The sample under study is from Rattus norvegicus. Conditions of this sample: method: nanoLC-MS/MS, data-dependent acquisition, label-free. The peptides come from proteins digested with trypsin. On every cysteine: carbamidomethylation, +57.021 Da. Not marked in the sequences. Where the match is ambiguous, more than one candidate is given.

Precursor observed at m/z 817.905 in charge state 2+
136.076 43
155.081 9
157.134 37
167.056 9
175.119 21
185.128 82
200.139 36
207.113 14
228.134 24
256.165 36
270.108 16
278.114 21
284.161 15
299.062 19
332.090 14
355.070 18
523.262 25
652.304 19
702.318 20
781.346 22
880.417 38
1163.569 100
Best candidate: LAATDPSVVEEGGAYR
Probability: 99%
Modifications: none
Theoretical neutral mass: 1633.7948 Da
Backbone bonds with an ion: 8 of 15
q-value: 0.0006
Precursor neutral mass: 1633.795 Da
Order not fixed by the main ion series: L1-A2, T4-D5, P6-V8, G12-Y15
Peak annotations: 136.076 Y immonium, 157.134 a2, 175.119 y1, 185.128 b2, 256.165 b3, 284.161 int. PSV, 523.262 y5, 652.304 y6, 781.346 y7, 880.417 y8, 1163.569 y11